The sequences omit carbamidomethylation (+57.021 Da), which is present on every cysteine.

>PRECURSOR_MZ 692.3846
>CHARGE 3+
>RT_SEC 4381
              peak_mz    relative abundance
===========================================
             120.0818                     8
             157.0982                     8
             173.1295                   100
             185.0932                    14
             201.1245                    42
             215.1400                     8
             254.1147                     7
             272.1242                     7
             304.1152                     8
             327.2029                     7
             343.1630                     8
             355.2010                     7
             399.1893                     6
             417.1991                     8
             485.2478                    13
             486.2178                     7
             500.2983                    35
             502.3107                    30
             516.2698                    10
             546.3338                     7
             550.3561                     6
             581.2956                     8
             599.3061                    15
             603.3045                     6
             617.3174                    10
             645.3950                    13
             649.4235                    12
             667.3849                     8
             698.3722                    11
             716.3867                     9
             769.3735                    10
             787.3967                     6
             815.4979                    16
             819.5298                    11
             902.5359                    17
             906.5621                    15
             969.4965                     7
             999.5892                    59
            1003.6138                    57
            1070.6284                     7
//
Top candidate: SLSDTLVSTTAPSGIVNVSVK
ID confidence: 0.90
Mods: none; Matched intensity: 62%; Source protein: Protein TASOR 2 (TASOR2, Q5VWN6); Species: Homo sapiens; Observed mass: 2074.132 Da; Order not shown by the fragments: S1-L2, S3-L6, S8-T10, G14-I15, V16-K21
Fragment annotation:
173.1295  a2
999.5892  y10
201.1245  b2
500.2983  y10^2+
902.5359  y9
815.4979  y8
599.3061  b6-H2O
185.0932  internal-PS
645.3950  y6
698.3722  b7-H2O
617.3174  b6
716.3867  b7
417.1991  internal-LSDT
157.0982  internal-PS-CO
304.1152  internal-SDT
215.1400  internal-TL
327.2029  internal-IVN
486.2178  b5-H2O
1070.6284  y11
355.2010  internal-PSGI

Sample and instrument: Sample source (organism): Homo sapiens. Conditions of this sample: extract: whole proteome; method: triplex SILAC (light/medium/heavy), basic reversed-phase fractionation, Q Exactive; silac mix: light DMSO, medium lenalidomide 1 uM, heavy lenalidomide 10 uM; fraction: 15. Proteins were proteolysed with trypsin. Fragment ions were generated by HCD.